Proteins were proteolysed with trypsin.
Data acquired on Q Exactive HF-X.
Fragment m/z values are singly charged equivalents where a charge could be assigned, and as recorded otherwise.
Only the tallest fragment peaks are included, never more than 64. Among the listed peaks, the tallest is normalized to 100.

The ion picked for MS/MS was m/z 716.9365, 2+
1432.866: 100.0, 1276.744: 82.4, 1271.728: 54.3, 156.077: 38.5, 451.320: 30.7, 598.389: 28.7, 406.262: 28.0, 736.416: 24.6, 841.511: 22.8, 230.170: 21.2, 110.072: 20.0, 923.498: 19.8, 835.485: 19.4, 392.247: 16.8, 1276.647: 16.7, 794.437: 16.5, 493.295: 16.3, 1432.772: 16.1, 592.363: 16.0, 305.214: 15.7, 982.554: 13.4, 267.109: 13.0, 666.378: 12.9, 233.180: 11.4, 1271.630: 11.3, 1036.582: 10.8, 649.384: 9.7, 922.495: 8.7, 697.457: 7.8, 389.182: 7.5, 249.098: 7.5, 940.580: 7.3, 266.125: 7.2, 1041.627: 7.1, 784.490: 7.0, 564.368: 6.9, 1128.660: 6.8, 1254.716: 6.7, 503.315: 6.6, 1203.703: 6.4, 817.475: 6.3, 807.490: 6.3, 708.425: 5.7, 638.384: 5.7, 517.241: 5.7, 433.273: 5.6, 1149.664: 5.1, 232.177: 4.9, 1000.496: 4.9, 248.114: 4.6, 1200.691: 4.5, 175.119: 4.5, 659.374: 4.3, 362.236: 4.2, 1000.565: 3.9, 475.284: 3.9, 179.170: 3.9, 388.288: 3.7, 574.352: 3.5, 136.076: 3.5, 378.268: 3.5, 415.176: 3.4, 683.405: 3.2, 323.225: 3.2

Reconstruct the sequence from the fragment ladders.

Precursor m/z 716.9365 at 2+ works out to 1431.858 Da neutral mass.

y-ion series, C-terminus onward, starting at 19.018 (water plus a proton):
y1 451.320: +432.302 = K(+304.21)
y2 598.389: +147.069 = F
y3 697.457: +99.068 = V
y4 784.490: +87.033 = S
y5 841.511: +57.021 = G
y6 940.580: +99.069 = V
y7 1041.627: +101.047 = T
MH+ exceeds the last y ion by 391.24, corresponding to S with the terminal +304.21

From a start of one proton (1.007), the b ions read from the N-terminal end:
b1 392.247: +391.240 = S with the terminal +304.21
b2 493.295: +101.048 = T
b3 592.363: +99.068 = V
b4 649.384: +57.021 = G
b5 736.416: +87.032 = S
b6 835.485: +99.069 = V
b7 982.554: +147.069 = F
Spacing between the final b ion and MH+ minus water: 432.30 = K(+304.21)

Matched to [TMTpro]-STVGSVFK[TMTpro], 1431.858 Da calc.

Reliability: confident, 99%
Ion assignments: 451.320 (y1), 598.389 (y2), 697.457 (y3), 784.490 (y4), 841.511 (y5), 940.580 (y6), 1041.627 (y7), 392.247 (b1), 493.295 (b2), 592.363 (b3), 649.384 (b4), 736.416 (b5), 835.485 (b6), 982.554 (b7), 475.284 (b2-H2O), 574.352 (b3-H2O), 817.475 (b6-H2O), 564.368 (a3), 807.490 (a6), 708.425 (prec-NH3++), 1432.866 (prec), 305.214 (tag ion)